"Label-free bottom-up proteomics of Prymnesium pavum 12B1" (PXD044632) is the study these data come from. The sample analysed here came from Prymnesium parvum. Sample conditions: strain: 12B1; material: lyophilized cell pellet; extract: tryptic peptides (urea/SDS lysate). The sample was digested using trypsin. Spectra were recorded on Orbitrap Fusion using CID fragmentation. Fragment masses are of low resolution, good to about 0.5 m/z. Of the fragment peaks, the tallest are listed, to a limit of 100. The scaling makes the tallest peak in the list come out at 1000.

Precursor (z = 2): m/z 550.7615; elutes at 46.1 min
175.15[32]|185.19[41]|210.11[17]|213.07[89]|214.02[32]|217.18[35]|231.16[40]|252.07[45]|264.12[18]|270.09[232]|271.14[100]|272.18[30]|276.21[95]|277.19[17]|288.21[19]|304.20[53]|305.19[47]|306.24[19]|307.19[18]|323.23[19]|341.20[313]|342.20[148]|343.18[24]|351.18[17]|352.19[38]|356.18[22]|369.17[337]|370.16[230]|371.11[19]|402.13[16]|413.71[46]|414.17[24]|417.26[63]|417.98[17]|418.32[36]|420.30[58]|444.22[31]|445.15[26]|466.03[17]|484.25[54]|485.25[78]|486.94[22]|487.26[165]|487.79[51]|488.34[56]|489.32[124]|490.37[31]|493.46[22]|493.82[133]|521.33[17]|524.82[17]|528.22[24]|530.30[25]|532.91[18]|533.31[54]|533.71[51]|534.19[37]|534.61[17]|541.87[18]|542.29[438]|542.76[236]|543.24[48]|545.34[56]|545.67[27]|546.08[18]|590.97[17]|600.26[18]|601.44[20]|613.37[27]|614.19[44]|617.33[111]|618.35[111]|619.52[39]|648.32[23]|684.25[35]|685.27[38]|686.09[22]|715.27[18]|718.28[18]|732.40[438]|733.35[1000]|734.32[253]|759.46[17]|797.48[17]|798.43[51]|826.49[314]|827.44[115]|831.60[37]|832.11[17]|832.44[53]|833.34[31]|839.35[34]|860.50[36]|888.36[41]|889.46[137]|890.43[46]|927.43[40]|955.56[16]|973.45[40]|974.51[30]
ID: DPGVDEAIER
Match probability: 0.99
PTMs: none
Molecular formula: C45H73N13O19
Error: -5.6 ppm
Cleavages seen: 8 of 9
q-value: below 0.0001
From protein: Uncharacterized protein (AB1Y20_019981, A0AB34JTT7)
Position in protein: 133-142
Observed mass: 1099.508 Da
Residues the ladder does not order: D1-P2
Peak annotations:
| m/z | ion |
|---|---|
| 175.15 | y1 |
| 185.19 | a2 |
| 213.07 | b2 |
| 252.07 | b3-H2O |
| 270.09 | b3 |
| 304.20 | y2 |
| 341.20 | a4 |
| 369.17 | b4 |
| 417.26 | y3 |
| 484.25 | b5 |
| 613.37 | b6 |
| 617.33 | y5 |
| 684.25 | b7 |
| 732.40 | y6 |
| 888.36 | y8 |